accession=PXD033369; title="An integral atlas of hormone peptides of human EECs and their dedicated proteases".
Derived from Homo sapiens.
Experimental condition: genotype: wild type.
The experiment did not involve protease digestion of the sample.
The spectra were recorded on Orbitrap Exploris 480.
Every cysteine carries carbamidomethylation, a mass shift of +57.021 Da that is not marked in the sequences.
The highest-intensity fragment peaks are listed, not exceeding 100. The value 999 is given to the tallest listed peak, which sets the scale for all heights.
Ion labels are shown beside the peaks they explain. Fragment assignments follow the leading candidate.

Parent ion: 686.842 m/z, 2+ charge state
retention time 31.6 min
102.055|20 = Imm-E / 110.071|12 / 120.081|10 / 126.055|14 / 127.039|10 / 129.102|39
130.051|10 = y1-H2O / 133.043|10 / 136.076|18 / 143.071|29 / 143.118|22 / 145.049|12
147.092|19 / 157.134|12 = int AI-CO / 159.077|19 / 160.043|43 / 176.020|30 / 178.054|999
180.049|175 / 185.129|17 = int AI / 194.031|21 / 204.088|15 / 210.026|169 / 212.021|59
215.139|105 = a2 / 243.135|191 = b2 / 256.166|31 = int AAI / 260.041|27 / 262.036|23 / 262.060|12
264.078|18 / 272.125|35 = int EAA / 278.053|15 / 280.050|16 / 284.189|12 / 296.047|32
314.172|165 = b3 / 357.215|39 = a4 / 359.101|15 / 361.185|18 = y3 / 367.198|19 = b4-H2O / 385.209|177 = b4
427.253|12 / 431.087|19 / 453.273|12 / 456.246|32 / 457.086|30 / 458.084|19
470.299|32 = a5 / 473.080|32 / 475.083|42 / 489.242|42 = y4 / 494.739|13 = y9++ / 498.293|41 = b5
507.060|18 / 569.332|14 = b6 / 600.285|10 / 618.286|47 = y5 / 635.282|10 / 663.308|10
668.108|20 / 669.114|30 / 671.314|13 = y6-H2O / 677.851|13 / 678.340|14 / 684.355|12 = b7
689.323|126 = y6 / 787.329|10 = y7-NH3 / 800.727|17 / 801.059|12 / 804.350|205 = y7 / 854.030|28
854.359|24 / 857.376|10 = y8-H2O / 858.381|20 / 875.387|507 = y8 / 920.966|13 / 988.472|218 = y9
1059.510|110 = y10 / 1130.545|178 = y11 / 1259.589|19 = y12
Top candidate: LEAAIADAEQRGE
Chance of being right: 0.99
PTMs: none; Elemental formula: C56H93N17O23; Monoisotopic mass: 1371.6630 Da; Cleavages seen: 10 of 12; Observed mass: 1371.669 Da; Order taken from the database: R11-E13